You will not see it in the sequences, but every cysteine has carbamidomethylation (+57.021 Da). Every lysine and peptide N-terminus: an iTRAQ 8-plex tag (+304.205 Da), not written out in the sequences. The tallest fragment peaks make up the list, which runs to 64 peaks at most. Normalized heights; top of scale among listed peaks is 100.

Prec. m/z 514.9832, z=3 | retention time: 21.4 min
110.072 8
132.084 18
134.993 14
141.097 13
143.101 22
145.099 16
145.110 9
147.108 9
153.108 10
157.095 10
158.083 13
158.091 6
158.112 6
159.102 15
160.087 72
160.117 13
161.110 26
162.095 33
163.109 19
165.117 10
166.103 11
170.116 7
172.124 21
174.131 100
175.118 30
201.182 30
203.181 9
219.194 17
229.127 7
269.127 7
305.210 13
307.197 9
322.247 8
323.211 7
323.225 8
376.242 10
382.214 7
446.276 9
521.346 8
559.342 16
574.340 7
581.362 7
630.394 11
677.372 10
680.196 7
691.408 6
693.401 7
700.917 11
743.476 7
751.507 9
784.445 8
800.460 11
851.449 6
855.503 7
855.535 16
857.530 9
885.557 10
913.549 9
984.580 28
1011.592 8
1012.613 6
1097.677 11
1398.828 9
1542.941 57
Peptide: ARPGNIALVTAR
Assignment confidence: very strong
Mods: only the fixed ones; Formula: C60[13C]7H119N22[15N]O18; Calculated mass: 1541.9309 Da; Residues whose order the peaks leave open: A1-R2, P3-G4, V9-A11
Fragment ions:
175.12 → y1 +R
446.28 → y4 +VTA
630.39 → y6 +AL
743.48 → y7 +I
857.53 → y8 +N
1011.59 → y10 +PG
800.46 → b5
913.55 → b6 +I
984.58 → b7 +A
1097.68 → b8 +L
158.09 → y1-NH3
229.13 → y2-NH3
885.56 → a6
1542.94 → parent
305.21 → tag ion

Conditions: Source species: Mus musculus. Recorded for this sample: material: cultured fibroblast cells; time: 24 h treatment; medium: DMEM with 10% fetal bovine serum; mixed in run: normal NIH-3T3 and Ras-transformed NIH-3T3 cells treated with vehicle (DMSO), geldanamycin, PU-H71 or pochoxime A. The proteins were cleaved with trypsin. Acquisition instrument: TripleTOF 5600.